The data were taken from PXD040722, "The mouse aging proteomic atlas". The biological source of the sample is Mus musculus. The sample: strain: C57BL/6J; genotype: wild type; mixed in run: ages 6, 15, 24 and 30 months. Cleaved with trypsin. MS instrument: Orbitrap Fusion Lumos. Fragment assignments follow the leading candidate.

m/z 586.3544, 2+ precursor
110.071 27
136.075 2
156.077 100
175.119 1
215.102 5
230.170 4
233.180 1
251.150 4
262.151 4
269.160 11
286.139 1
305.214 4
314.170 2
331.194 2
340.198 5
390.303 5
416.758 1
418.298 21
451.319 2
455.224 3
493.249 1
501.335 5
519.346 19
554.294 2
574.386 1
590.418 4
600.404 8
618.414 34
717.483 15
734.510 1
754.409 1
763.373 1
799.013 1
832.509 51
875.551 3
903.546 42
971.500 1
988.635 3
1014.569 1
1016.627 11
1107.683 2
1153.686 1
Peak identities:
156.077,y1
269.160,y2
340.198,y3
455.224,y4
554.294,y5
754.409,y7
418.298,b1
519.346,b2
618.414,b3
717.483,b4
832.509,b5
903.546,b6
1016.627,b7
251.150,y2-H2O
501.335,b2-H2O
600.404,b3-H2O
390.303,a1
590.418,a3
875.551,a6
988.635,a7
215.102,int. VD
286.139,int. VDA
314.170,int. VVD
110.071,immonium H
305.214,whole tag
Assignment: [TMTpro]-ITVVDALH
Estimated confidence: 99%
Elemental formula: C47[13C]7H91N11[15N]2O15 | Precursor error: +0.8 ppm | Explained intensity: 93% | Cleavages seen: 7 of 7 | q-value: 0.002 | Protein: Insulin-like growth factor-binding protein 7 (Igfbp7, Q61581) | Residues: 262-269 | Cleavage: one end was not made by the enzyme | Stretches of unproven order: none